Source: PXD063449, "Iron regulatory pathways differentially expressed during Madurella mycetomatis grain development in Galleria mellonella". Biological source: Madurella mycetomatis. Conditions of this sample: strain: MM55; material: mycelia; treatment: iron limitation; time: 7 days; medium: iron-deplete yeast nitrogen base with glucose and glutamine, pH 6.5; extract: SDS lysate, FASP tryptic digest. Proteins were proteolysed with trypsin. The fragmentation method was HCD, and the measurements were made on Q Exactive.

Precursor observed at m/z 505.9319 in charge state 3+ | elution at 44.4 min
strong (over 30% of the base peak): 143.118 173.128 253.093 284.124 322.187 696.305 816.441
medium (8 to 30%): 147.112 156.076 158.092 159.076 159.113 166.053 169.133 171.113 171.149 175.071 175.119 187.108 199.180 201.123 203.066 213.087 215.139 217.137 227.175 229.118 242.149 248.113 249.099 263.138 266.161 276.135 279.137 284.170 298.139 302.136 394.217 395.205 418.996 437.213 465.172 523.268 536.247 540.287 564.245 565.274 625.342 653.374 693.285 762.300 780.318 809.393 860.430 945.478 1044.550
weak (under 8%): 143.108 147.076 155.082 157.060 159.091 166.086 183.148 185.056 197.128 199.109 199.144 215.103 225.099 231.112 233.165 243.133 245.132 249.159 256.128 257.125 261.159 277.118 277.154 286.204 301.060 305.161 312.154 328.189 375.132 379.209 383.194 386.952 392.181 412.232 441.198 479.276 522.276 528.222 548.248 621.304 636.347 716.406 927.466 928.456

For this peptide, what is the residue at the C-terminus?
It is lysine (K).

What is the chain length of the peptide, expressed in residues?
It contains 13 residues.

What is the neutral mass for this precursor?
1514.774 Da, where the mass equals 3 times (m/z − 1.00728).

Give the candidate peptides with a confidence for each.
AVDSVVEYLQQHK
Estimated confidence: firm

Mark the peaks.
[(147.112, "y1"), (284.170, "y2"), (412.232, "y3"), (540.287, "y4"), (653.374, "y5"), (816.441, "y6"), (945.478, "y7"), (1044.550, "y8"), (171.113, "b2"), (266.161, "y2-H2O"), (394.217, "y3-H2O"), (395.205, "y3-NH3"), (522.276, "y4-H2O"), (523.268, "y4-NH3"), (636.347, "y5-NH3"), (927.466, "y7-H2O"), (928.456, "y7-NH3"), (143.118, "a2"), (284.124, "internal-VDS-H2O"), (302.136, "internal-VDS"), (328.189, "internal-VVE"), (392.181, "internal-VEY")]

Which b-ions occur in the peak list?
b2.

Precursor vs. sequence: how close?
The error is +0.6 ppm relative to the theoretical m/z of 505.9316.

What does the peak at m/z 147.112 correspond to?
m/z 147.112, ion y1, the last residue (K), charge 1+.

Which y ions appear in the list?
y1, y2, y3, y4, y5, y6, y7 and y8.